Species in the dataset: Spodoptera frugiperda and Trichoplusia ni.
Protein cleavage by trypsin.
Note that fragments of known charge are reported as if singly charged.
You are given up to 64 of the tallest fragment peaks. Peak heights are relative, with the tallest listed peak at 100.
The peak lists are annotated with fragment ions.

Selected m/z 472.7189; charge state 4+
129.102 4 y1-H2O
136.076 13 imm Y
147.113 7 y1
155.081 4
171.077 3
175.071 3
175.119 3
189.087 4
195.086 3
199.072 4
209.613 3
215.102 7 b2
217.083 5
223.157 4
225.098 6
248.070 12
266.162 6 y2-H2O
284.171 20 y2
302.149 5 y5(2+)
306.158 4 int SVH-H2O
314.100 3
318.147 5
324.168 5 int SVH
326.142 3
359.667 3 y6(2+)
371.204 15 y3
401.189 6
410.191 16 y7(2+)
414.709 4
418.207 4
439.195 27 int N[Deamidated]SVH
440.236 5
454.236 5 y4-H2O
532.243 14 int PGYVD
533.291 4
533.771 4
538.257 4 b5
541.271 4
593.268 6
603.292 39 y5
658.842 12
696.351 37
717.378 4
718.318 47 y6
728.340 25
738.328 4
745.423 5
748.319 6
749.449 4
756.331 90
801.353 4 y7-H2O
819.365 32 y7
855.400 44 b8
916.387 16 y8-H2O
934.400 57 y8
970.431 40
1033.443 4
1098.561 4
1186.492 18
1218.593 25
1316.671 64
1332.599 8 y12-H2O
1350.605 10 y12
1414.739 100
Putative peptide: VN[Deamidated]SVHPGYVDTDMTSHK
Posterior probability: 0.98
Modifications: deamidation on N2
Molecular formula: C80H122N22O29S
Calculated mass: 1886.8469 Da
Precursor error: -0.2 ppm
Share of listed intensity explained: 43%
Cleavages seen: 10 of 16
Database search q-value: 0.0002
Neutral mass: 1886.846 Da